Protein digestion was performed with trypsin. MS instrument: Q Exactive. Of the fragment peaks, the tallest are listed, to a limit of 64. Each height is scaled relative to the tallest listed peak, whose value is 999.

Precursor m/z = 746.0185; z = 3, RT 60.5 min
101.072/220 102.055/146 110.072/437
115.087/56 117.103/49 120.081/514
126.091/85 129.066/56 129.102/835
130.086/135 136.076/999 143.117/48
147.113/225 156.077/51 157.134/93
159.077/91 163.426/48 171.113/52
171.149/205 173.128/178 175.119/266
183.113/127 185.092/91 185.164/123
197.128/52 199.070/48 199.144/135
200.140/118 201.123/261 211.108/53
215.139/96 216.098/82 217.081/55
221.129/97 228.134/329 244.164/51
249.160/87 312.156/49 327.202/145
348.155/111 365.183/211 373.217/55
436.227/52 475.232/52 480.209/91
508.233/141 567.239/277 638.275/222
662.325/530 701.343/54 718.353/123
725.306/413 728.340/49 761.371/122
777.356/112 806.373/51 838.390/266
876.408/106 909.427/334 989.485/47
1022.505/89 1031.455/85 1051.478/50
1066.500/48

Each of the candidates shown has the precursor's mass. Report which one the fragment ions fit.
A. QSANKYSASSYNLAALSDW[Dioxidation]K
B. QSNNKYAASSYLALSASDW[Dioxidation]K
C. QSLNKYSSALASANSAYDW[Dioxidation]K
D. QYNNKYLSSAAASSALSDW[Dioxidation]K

B, sequence QSNNKYAASSYLALSASDW[Dioxidation]K. Per candidate, the matched b and y ions number 5 for A, 12 for B, 5 for C and 5 for D.

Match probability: 0.90
Peak annotations: y1 147.113, y2 365.183, y3 480.209, y4 567.239, y5 638.275, y6 725.306, y7 838.390, y8 909.427, y9 1022.505, b2 216.098, b7 806.373, b10 1051.478, y1-18 129.102, y1-17 130.086, y2-17 348.155, b2-17 199.070, a1 101.072, immonium Y 136.076